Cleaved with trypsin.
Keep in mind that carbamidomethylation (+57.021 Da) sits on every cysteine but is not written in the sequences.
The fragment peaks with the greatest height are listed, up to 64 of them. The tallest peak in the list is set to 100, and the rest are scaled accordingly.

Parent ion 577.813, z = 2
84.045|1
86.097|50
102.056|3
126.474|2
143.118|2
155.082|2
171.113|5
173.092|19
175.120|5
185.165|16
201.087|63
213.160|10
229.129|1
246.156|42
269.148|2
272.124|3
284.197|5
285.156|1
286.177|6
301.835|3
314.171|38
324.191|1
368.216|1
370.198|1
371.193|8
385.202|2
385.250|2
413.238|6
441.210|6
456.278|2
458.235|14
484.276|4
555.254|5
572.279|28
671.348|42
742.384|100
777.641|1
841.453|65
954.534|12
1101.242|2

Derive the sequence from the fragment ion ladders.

From precursor m/z 577.813 and charge 2+, the neutral mass comes to 1153.611 Da.

The y series is read from the C-terminus and starts from water plus a proton (19.018):
y1 175.120: +156.102 = R
y2 246.156: +71.036 = A
y4 458.235: +212.079 = perhaps D + P (order unknown)
y5 572.279: +114.044 = N
y6 671.348: +99.069 = V
y7 742.384: +71.036 = A
y8 841.453: +99.069 = V
y9 954.534: +113.081 = L/I
Step from the last y ion to MH+: 200.08 = perhaps A + E (order unknown)

From the N-terminus, the b series, with one proton (1.007) as its origin:
b2 201.087: +200.080 = perhaps A + E (order unknown)
b3 314.171: +113.084 = L/I
b4 413.238: +99.067 = V
b5 484.276: +71.038 = A

From these steps alone: {200.080}LVAVN{212.079}AR. L is written for L/I.

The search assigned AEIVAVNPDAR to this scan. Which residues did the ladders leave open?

AE accounts for the 200.080 gap (calc. 200.080).
PD accounts for the 212.079 gap (calc. 212.080).
Its calculated mass is 1153.609 Da, and the precursor gives 1153.611.

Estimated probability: 0.99
Explained peaks:
| m/z | ion |
|---|---|
| 742.384 | y7 |
| 841.453 | y8 |
| 201.087 | b2 |
| 86.097 | L/I immonium |
| 246.156 | y2 |
| 671.348 | y6 |
| 314.171 | b3 |
| 572.279 | y5 |
| 173.092 | a2 |
| 185.165 | internal IV-CO |
| 458.235 | y4 |
| 954.534 | y9 |
| 213.160 | internal IV |
| 413.238 | b4 |
| 441.210 | y4-NH3 |
| 286.177 | a3 |
| 171.113 | internal VA |
| 555.254 | y5-NH3 |
| 175.120 | y1 |
| 284.197 | internal IVA |
| 484.276 | b5 |
| 102.056 | E immonium |
| 456.278 | a5 |
| 143.118 | internal VA-CO |
| 229.129 | y2-NH3 |
| 285.156 | internal AVN |
| 84.045 | E-H2O immonium |